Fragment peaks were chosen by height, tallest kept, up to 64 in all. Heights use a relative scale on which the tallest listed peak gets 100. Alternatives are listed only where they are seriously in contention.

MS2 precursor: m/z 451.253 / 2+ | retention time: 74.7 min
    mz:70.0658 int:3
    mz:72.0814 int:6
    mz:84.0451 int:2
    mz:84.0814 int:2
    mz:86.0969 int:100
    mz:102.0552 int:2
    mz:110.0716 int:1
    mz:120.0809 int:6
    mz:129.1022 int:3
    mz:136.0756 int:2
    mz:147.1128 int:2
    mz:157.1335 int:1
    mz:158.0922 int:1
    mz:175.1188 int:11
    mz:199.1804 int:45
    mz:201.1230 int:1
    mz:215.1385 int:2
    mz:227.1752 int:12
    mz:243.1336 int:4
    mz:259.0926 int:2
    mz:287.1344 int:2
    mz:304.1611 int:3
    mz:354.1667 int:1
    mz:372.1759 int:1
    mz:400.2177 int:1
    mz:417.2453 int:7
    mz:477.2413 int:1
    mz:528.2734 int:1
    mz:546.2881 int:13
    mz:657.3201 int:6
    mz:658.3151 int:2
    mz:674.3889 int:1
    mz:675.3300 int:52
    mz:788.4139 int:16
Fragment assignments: y1 (175.1188); y2 (304.1611); y3 (417.2453); y4 (546.2881); y5 (675.3300); y6 (788.4139); b2 (227.1752); y1-17 (158.0922); y2-17 (287.1344); y3-17 (400.2177); y4-18 (528.2734); y5-18 (657.3201); a2 (199.1804); internal-LE-28 (215.1385); internal-LE (243.1336); internal-EE (259.0926); internal-LEE-18 (354.1667); internal-LEE (372.1759); immonium E-18 (84.0451); immonium L/I (86.0969); immonium E (102.0552)
Sequence: LLEELER (very weak, 30%); LLEEIER (very weak, 30%); IIEEIER (very weak, 30%)
Mass alone cannot separate the I and L versions.
Neutral mass: 900.491 Da

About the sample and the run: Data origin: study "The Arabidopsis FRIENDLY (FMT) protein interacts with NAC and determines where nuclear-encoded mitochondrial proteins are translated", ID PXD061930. Sample source (organism): Arabidopsis thaliana. Proteins were cut into peptides with trypsin. The data come from Q Exactive Plus.